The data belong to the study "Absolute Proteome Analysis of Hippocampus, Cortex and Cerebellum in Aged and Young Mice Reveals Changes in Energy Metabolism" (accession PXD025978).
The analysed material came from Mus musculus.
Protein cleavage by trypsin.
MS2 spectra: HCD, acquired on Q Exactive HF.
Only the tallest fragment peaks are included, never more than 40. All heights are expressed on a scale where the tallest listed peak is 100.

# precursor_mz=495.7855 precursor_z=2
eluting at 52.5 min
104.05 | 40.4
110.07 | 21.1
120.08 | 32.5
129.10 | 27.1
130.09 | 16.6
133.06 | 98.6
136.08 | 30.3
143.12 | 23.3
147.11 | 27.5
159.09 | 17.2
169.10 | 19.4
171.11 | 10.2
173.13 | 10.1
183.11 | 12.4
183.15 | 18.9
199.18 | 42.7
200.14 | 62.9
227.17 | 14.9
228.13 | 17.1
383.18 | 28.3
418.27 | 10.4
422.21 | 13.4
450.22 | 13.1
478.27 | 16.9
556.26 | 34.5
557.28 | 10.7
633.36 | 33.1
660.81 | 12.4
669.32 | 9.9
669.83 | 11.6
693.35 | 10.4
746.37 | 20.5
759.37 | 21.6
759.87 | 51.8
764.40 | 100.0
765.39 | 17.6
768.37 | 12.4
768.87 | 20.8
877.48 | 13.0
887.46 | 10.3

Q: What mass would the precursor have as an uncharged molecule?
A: The expression (m/z − 1.00728) × 2 evaluates to 989.556 Da.

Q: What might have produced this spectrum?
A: LLATNPSFK
Chance of being right: 0.99
Other candidates: none close

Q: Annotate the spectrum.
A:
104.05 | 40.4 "unknown"
110.07 | 21.1 "unknown"
120.08 | 32.5 "imm F"
129.10 | 27.1 "y1-H2O"
130.09 | 16.6 "y1-NH3"
133.06 | 98.6 "unknown"
136.08 | 30.3 "unknown"
143.12 | 23.3 "unknown"
147.11 | 27.5 "y1"
159.09 | 17.2 "unknown"
169.10 | 19.4 "unknown"
171.11 | 10.2 "unknown"
173.13 | 10.1 "unknown"
183.11 | 12.4 "unknown"
183.15 | 18.9 "unknown"
199.18 | 42.7 "a2"
200.14 | 62.9 "unknown"
227.17 | 14.9 "b2"
228.13 | 17.1 "unknown"
383.18 | 28.3 "unknown"
418.27 | 10.4 "unknown"
422.21 | 13.4 "unknown"
450.22 | 13.1 "unknown"
478.27 | 16.9 "y4"
556.26 | 34.5 "unknown"
557.28 | 10.7 "unknown"
633.36 | 33.1 "unknown"
660.81 | 12.4 "unknown"
669.32 | 9.9 "unknown"
669.83 | 11.6 "unknown"
693.35 | 10.4 "y6"
746.37 | 20.5 "y7-H2O"
759.37 | 21.6 "unknown"
759.87 | 51.8 "unknown"
764.40 | 100.0 "y7"
765.39 | 17.6 "unknown"
768.37 | 12.4 "unknown"
768.87 | 20.8 "unknown"
877.48 | 13.0 "y8"
887.46 | 10.3 "unknown"

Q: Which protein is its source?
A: Rho guanine nucleotide exchange factor 26 (Arhgef26, D3YYY8), residues 544 to 552.

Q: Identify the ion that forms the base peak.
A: The peak at m/z 764.40 is assigned to y7, which represents the last 7 residues (ATNPSFK), charge 1+.

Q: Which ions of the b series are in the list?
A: b2.